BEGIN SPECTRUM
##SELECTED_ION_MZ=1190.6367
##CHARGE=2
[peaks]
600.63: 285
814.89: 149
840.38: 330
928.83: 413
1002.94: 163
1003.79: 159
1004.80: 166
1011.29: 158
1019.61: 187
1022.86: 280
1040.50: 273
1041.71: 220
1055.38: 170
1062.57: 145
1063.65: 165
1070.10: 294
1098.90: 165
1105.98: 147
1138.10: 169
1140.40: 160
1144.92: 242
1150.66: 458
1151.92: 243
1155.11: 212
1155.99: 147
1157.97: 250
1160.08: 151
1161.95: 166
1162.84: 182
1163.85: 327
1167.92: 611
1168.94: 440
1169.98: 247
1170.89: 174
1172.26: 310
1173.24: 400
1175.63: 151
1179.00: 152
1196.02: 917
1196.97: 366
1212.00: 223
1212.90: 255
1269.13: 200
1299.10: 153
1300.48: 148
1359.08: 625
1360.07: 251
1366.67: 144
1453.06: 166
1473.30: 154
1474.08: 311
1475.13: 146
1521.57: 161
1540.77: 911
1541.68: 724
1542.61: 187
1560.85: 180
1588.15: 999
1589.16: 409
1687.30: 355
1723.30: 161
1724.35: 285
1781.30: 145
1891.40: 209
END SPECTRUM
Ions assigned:
ion	m/z
y(15)	1588.15
y(12)	1196.02
y(13)	1359.08
y(9)	928.83
y(15) isotope	1589.16
y(12) isotope	1196.97
y(16)	1687.30
y(14)	1474.08
y(6)	600.63
b(10)	1022.86
y(13) isotope	1360.07
y(18)	1891.40
b(10)-H2O	1004.80
b(14)	1453.06
y(11)	1098.90
y(12)-NH3	1179.00
y(8)	814.89
y(21)^2	1105.98
y(14) isotope	1475.13
b(17)	1781.30
Proposed peptide: AVATFGFVNDYPGLNTLGLAIAR (0.99)
Modified residues: none | Molecular formula: C110H170N28O31 | Precursor mass error: +0.1 ppm | Intensity explained: 37% | Backbone bonds with an ion: 11 of 22 | From protein: Cupin type-1 domain-containing protein (SELMODRAFT_446428, D8SRA4) | Location: 74-96 | Stretches of unproven order: A1-V2, A3-F5, G6-F7, G13-L14, T16-L17, G18-R23

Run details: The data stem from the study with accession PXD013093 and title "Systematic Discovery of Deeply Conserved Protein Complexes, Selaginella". Organism of origin: Selaginella moellendorffii. Recorded for this sample: run type: fraction series; material: green tissue; extract: native protein extract, size exclusion chromatography; fraction: SEC fraction 23. Protease used: trypsin. The experiment used Orbitrap Fusion Lumos as its mass spectrometer. Fragments were measured at unit resolution, so match them within 0.5 m/z.